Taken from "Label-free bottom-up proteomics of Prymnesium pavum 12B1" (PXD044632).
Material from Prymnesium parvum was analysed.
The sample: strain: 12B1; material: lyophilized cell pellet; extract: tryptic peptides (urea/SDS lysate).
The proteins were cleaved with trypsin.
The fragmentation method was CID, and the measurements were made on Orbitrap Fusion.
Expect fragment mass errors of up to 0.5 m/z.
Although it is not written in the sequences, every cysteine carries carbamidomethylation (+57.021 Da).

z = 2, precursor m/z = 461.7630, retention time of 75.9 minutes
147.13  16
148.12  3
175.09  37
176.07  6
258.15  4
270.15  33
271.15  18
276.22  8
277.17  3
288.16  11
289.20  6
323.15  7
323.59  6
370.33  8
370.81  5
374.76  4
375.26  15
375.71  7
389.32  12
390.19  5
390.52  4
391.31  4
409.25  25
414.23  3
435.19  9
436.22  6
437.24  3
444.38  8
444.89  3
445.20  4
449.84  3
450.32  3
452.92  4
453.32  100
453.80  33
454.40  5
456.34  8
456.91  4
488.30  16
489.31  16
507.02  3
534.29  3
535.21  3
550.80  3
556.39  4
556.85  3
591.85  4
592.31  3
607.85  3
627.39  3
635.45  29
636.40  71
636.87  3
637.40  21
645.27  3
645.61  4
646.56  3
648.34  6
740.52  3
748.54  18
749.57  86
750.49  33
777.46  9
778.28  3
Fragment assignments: 276.22: y(2) +EK, 389.32: y(3) +L, 488.30: y(4) +V, 635.45: y(5) +F, 748.54: y(6) +L, 175.09: b(2) +SS, 288.16: b(3) +L, 435.19: b(4) +F, 534.29: b(5) +V, 258.15: y(2)-18, 409.25: y(7)-18^2+, 270.15: b(3)-18, 147.13: y(1) or a(2)
Proposed sequence: SSLFVLEK
Confidence in the match: almost certain, 99%
Mods: none | Theoretical neutral mass: 921.5171 Da | Matched intensity: 28% | Bonds covered: 5 of 7 | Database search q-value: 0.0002 | Protein match: V-type proton ATPase subunit H (AB1Y20_004978, A0AB34J4X6) | Residues: 127-134 | Organism: Prymnesium parvum | Order taken from the database: E7-K8